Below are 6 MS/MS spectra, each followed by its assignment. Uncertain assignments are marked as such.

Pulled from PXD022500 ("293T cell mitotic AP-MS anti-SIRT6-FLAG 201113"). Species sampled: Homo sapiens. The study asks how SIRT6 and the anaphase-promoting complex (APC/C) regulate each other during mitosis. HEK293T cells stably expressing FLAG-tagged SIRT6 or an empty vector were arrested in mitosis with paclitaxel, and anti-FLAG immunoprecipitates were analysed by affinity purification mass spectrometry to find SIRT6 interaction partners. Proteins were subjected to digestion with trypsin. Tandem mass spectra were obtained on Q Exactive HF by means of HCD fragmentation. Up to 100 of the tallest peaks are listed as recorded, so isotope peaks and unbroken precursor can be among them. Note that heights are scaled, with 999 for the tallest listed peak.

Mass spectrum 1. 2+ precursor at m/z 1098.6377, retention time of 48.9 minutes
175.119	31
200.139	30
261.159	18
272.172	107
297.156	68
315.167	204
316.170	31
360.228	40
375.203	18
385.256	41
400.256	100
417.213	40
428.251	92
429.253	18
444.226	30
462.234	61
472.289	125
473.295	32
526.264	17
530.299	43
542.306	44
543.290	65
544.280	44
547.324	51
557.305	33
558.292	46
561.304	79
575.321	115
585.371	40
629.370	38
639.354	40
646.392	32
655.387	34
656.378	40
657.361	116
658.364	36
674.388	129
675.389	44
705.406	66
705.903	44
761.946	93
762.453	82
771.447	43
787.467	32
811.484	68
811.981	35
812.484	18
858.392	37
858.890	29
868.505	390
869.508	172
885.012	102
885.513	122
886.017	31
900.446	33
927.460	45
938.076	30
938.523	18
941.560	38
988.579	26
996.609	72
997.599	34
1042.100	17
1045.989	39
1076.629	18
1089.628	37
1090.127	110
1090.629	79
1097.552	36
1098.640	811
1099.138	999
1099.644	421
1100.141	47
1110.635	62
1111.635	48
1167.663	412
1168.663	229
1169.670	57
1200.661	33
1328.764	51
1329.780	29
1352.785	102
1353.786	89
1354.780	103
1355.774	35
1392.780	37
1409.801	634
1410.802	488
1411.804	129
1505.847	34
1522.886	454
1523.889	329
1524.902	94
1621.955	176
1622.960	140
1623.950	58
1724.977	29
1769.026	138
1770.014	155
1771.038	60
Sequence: LSNIFVIGK[+57.0215]GNKPWISLPR
Reliability: high, 90%
Precursor mass error: +1.3 ppm
Backbone bonds with an ion: 17 of 18
From protein: Small ribosomal subunit protein eS4, X isoform (RPS4X, P62701)
Peak assignments: 175.119 y_1, 261.159 internal-IF, 272.172 y_2, 297.156 b_3-18, 315.167 b_3, 316.170 b_3 isotope, 360.228 internal-IFV, 375.203 internal-NIF, 385.256 y_3, 400.256 a_4, 428.251 b_4, 429.253 b_4 isotope, 462.234 internal-SNIF, 472.289 y_4, 473.295 y_4 isotope, 547.324 a_5, 557.305 b_5-18, 558.292 b_5-17, 575.321 b_5, 585.371 y_5, 646.392 a_6, 656.378 b_6-18, 657.361 b_6-17, 658.364 b_6-17 isotope, 674.388 b_6, 675.389 b_6 isotope, 705.406 y_12^2, 705.903 y_12^2 isotope, 761.946 y_13^2, 762.453 y_13^2 isotope, 771.447 y_6, 787.467 b_7, 811.484 y_14^2, 811.981 y_14^2 isotope, 812.484 y_14^2 2nd isotope, 868.505 y_7, 869.508 y_7 isotope, 885.012 y_15^2, 885.513 y_15^2 isotope, 886.017 y_15^2 2nd isotope, 941.560 y_16^2, 996.609 y_8, 1042.100 y_18^2, 1089.628 precursor-18^2, 1090.127 precursor-17^2, 1090.629 precursor-17^2 isotope, 1098.640 precursor^2, 1099.138 precursor^2 isotope, 1099.644 precursor^2 2nd isotope, 1100.141 precursor^2 3rd isotope, 1110.635 y_9, 1111.635 y_9 isotope, 1167.663 y_10, 1168.663 y_10 isotope, 1169.670 y_10 2nd isotope, 1200.661 b_11, 1328.764 b_12, 1352.785 y_11, 1353.786 y_11 isotope, 1354.780 y_11 2nd isotope, 1355.774 y_11 3rd isotope, 1392.780 y_12-17, 1409.801 y_12, 1410.802 y_12 isotope, 1411.804 y_12 2nd isotope, 1505.847 y_13-17, 1522.886 y_13, 1523.889 y_13 isotope, 1524.902 y_13 2nd isotope, 1621.955 y_14, 1622.960 y_14 isotope, 1623.950 y_14 2nd isotope, 1724.977 b_15, 1769.026 y_15

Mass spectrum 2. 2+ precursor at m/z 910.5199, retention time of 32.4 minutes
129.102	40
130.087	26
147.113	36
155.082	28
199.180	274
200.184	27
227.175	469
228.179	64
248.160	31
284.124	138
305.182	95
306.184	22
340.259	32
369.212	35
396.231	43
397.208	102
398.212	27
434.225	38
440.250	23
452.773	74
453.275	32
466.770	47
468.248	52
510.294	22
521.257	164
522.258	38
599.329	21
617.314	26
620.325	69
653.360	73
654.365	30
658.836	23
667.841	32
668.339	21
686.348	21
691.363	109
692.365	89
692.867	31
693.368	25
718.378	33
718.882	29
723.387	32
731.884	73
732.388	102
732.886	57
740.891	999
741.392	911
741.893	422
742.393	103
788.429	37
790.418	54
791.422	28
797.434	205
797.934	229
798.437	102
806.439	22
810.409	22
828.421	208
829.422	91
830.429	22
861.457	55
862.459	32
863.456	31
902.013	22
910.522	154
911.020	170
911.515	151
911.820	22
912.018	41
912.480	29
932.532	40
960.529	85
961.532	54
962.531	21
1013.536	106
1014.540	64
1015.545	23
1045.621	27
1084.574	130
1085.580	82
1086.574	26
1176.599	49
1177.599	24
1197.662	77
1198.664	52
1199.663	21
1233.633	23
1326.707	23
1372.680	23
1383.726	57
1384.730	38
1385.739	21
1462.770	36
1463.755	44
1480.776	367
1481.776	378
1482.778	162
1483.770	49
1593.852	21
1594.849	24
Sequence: LLLPGELAK[+57.0215]HAVSEGTK
Reliability: high, 90%
Precursor mass error: +2.7 ppm
Backbone bonds with an ion: 15 of 16
Peak assignments: 129.102 y_1-18, 130.087 y_1-17, 147.113 y_1, 155.082 internal-PG, 199.180 a_2, 200.184 a_2 isotope, 227.175 b_2, 228.179 b_2 isotope, 248.160 y_2, 284.124 internal-PGE, 305.182 y_3, 306.184 y_3 isotope, 340.259 b_3, 397.208 internal-LPGE, 398.212 internal-LPGE isotope, 434.225 y_4, 468.248 internal-PGELA, 521.257 y_5, 522.258 y_5 isotope, 599.329 y_11^2, 620.325 y_6, 653.360 internal-PGELAK[+57.0215], 654.365 internal-PGELAK[+57.0215] isotope, 691.363 y_7, 692.365 y_7 isotope, 693.368 y_7 2nd isotope, 731.884 y_14-18^2, 732.388 y_14-18^2 isotope, 732.886 y_14-18^2 2nd isotope, 740.891 y_14^2, 741.392 y_14^2 isotope, 741.893 y_14^2 2nd isotope, 742.393 y_14^2 3rd isotope, 788.429 y_15-18^2, 797.434 y_15^2, 797.934 y_15^2 isotope, 798.437 y_15^2 2nd isotope, 810.409 y_8-18, 828.421 y_8, 829.422 y_8 isotope, 830.429 y_8 2nd isotope, 910.522 precursor^2, 911.020 precursor^2 isotope, 911.515 precursor^2 2nd isotope, 912.018 precursor^2 3rd isotope, 1013.536 y_9, 1014.540 y_9 isotope, 1015.545 y_9 2nd isotope, 1084.574 y_10, 1085.580 y_10 isotope, 1197.662 y_11, 1198.664 y_11 isotope, 1199.663 y_11 2nd isotope, 1326.707 y_12, 1383.726 y_13, 1384.730 y_13 isotope, 1385.739 y_13 2nd isotope, 1462.770 y_14-18, 1463.755 y_14-17, 1480.776 y_14, 1481.776 y_14 isotope, 1482.778 y_14 2nd isotope, 1483.770 y_14 3rd isotope, 1593.852 y_15, 1594.849 y_15 isotope

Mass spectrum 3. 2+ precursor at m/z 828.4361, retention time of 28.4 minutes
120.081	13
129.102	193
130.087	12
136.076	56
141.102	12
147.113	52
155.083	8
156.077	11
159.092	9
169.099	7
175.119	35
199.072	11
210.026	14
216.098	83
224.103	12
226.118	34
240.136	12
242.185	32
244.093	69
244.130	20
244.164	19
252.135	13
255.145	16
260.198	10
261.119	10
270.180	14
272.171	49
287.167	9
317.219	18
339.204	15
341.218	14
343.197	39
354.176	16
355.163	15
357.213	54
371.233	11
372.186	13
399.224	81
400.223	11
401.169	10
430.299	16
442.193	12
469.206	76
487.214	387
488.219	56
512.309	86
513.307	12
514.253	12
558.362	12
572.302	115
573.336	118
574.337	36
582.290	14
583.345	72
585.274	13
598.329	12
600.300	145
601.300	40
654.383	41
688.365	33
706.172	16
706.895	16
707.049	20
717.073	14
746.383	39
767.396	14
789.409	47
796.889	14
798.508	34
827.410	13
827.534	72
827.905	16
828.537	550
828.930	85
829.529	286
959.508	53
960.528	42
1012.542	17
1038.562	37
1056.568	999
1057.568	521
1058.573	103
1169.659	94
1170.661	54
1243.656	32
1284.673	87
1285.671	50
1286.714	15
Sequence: [+57.0215]-GEKDIPGLTDTTVPR
Reliability: moderate, 65%
Lower-ranked matches: GE[+57.0215]KDIPGLTDTTVPR (very low, 5%)
The doubt is over which residue is modified.
Peak assignments, taking the likeliest candidate: 155.083 internal-PG, 175.119 y_1, 216.098 a_2, 244.093 b_2, 244.130 internal-KD, 255.145 y_2-17, 272.171 y_2, 354.176 b_3-18, 355.163 b_3-17, 357.213 internal-KDI, 371.233 y_3, 372.186 b_3, 399.224 internal-TTVP, 469.206 b_4-18, 487.214 b_4, 488.219 b_4 isotope, 572.302 a_5, 573.336 y_5, 574.337 y_5 isotope, 582.290 b_5-18, 600.300 b_5, 601.300 b_5 isotope, 688.365 y_6, 706.895 y_13^2, 789.409 y_7, 959.508 y_9, 1038.562 y_10-18, 1056.568 y_10, 1057.568 y_10 isotope, 1058.573 y_10 2nd isotope, 1169.659 y_11, 1170.661 y_11 isotope, 1284.673 y_12, 1285.671 y_12 isotope

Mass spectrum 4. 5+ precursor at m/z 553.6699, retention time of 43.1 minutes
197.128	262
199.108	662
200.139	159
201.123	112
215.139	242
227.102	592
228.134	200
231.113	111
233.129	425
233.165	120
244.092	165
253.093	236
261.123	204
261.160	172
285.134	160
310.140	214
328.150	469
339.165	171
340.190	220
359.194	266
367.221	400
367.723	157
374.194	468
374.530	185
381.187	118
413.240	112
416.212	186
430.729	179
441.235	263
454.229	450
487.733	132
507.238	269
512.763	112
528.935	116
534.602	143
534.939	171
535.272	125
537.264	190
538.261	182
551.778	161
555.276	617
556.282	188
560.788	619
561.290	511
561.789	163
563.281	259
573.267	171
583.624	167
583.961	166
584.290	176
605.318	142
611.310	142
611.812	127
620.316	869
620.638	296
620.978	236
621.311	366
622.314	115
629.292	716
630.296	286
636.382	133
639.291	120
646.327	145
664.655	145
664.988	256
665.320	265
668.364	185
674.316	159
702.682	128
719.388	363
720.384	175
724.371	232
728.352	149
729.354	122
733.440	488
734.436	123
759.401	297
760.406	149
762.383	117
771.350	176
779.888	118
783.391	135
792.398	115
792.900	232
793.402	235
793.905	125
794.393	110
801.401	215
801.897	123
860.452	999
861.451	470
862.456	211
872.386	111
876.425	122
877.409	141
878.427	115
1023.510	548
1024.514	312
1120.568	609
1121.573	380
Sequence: TPELNLDQFHDKTPYTIM[+57.0215]FGPDK
Reliability: very low, 30%
Peak assignments: 199.108 b_2, 310.140 b_3-18, 328.150 b_3, 359.194 y_3, 413.240 a_4, 416.212 y_4, 441.235 b_4, 537.264 b_5-18, 538.261 b_5-17, 555.276 b_5, 556.282 b_5 isotope, 563.281 y_5, 668.364 b_6, 783.391 b_7

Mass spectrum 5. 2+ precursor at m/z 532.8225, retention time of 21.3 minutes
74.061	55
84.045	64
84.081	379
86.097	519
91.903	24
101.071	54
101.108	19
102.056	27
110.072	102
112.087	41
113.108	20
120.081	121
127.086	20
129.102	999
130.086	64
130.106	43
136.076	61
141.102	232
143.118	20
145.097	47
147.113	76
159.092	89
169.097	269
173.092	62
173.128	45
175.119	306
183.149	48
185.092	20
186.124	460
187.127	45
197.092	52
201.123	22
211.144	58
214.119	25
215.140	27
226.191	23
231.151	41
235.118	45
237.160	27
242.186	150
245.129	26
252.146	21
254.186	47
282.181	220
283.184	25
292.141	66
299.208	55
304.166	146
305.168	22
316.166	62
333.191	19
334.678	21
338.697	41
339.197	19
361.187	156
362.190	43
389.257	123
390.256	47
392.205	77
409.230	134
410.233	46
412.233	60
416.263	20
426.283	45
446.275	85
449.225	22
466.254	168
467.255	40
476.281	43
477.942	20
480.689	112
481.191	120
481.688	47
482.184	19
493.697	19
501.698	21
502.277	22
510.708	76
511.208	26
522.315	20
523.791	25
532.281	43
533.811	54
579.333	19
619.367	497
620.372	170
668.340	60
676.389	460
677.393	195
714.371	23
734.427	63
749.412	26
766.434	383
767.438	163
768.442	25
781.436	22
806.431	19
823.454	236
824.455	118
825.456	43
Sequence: IKFPLPH[+57.0215]R
Reliability: low, 55%
Peak assignments: 84.081 imm K-17, 86.097 imm L/I, 101.108 imm K, 110.072 imm H, 112.087 imm R-17, 120.081 imm F, 175.119 y_1, 242.186 b_2, 338.697 y_5^2, 339.197 y_5^2 isotope, 389.257 b_3, 390.256 b_3 isotope, 412.233 y_6^2, 449.225 y_3-17, 466.254 y_3, 467.255 y_3 isotope, 476.281 y_7^2, 502.277 internal-PLPH[+57.0215], 579.333 y_4, 676.389 y_5, 677.393 y_5 isotope, 806.431 y_6-17, 823.454 y_6, 824.455 y_6 isotope, 825.456 y_6 2nd isotope

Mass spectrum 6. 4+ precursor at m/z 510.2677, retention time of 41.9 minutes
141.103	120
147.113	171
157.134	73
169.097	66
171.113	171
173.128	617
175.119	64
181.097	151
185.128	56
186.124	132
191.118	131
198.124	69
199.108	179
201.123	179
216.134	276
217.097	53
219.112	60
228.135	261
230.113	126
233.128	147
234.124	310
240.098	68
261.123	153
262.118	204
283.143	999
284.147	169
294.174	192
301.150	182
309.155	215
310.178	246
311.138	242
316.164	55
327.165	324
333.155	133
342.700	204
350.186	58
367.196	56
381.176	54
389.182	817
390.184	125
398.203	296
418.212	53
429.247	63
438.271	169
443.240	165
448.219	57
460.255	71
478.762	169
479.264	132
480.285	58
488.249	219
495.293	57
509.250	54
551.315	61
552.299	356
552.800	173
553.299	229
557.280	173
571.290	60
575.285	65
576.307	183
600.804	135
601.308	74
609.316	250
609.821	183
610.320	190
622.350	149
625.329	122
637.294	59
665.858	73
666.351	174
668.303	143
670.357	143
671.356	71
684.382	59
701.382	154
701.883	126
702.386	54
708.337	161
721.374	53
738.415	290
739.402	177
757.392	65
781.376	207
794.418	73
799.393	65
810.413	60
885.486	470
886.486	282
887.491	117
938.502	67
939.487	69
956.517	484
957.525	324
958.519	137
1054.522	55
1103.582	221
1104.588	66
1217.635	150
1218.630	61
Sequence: YFPTQALNFAFK[+57.0215]DKYK
Reliability: very low, 30%
Lower-ranked matches: YFPTQALNFAFKDK[+57.0215]YK (very low, 30%); YFPTQALNFAFKD[+57.0215]KYK (very low, 15%)
The doubt is over which residue is modified.
Peak assignments, taking the likeliest candidate: 147.113 y_1, 283.143 a_2, 284.147 a_2 isotope, 301.150 internal-TQA, 309.155 internal-PTQ-18, 310.178 y_2, 311.138 b_2, 327.165 internal-PTQ, 333.155 internal-NFA, 398.203 internal-PTQA, 429.247 internal-K[+57.0215]DK, 438.271 y_3, 443.240 y_6^2, 448.219 internal-FK[+57.0215]D, 478.762 y_7^2, 479.264 y_7^2 isotope, 552.299 y_8^2, 552.800 y_8^2 isotope, 553.299 y_8^2 2nd isotope, 600.804 y_9-17^2, 601.308 y_9-17^2 isotope, 609.316 y_9^2, 609.821 y_9^2 isotope, 610.320 y_9^2 2nd isotope, 625.329 internal-PTQALN, 637.294 b_5, 665.858 y_10^2, 701.382 y_11^2, 701.883 y_11^2 isotope, 702.386 y_11^2 2nd isotope, 708.337 b_6, 721.374 y_5-17, 738.415 y_5, 885.486 y_6, 886.486 y_6 isotope, 887.491 y_6 2nd isotope, 938.502 y_7-18, 939.487 y_7-17, 956.517 y_7, 957.525 y_7 isotope, 1103.582 y_8, 1104.588 y_8 isotope, 1217.635 y_9, 1218.630 y_9 isotope